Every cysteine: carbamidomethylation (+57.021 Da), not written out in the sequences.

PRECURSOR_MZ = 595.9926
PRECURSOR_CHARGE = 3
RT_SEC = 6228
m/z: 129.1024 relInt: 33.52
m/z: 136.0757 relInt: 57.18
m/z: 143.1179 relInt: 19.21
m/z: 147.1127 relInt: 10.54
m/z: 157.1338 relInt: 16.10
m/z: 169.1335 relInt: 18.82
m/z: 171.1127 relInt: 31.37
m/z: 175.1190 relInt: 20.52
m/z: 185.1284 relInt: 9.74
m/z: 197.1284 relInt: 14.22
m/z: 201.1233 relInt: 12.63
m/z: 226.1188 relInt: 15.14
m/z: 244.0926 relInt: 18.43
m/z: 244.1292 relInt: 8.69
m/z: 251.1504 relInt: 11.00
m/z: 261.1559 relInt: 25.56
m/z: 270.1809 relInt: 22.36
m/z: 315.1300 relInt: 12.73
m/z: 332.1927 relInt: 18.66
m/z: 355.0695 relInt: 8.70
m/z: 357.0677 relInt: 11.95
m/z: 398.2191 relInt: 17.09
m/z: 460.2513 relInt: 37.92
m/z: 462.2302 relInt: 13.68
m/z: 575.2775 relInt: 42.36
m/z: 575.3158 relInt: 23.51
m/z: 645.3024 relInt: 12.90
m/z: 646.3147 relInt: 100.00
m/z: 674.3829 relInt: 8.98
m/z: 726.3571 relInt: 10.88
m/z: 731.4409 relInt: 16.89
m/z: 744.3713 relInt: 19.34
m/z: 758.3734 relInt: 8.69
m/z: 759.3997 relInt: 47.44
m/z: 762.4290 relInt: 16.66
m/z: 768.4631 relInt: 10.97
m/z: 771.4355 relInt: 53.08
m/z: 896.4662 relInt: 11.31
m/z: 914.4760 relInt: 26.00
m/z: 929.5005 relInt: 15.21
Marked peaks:
129.1024 → y1-18
143.1179 → a2
147.1127 → y1
157.1338 → int LA-28
171.1127 → b2
185.1284 → int LA
244.0926 → int ADG
244.1292 → y2-17
261.1559 → y2
270.1809 → b3
315.1300 → int ADGA
332.1927 → y3
460.2513 → y5
575.2775 → y6
646.3147 → y7
726.3571 → b8-18
744.3713 → b8
759.3997 → y8
896.4662 → b10-18
914.4760 → b10
929.5005 → y10
First choice: VAVICGSGLGLLADGAANK [90%]
Modifications: only the fixed ones | Molecular formula: C76H132N22O25S | Error: +5.9 ppm | Intensity explained: 60% | Bond coverage: 12 of 18 | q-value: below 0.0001 | Source protein: Purine nucleoside phosphorylase (pnp4b, A0A8P4GNP7) | Residues: 32-50 | Species: Dicentrarchus labrax | Residues the ladder does not order: V1-A2, I4-G8, G15-A16

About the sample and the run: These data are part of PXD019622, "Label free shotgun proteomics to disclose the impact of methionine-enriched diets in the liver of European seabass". Biological source: Dicentrarchus labrax. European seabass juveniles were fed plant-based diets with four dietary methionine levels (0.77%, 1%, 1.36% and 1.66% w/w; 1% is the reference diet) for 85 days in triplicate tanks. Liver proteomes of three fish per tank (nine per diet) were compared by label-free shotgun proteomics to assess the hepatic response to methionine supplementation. Experimental condition: material: liver; time: 85 days of feeding. Digested with trypsin. Spectrometer: Q Exactive.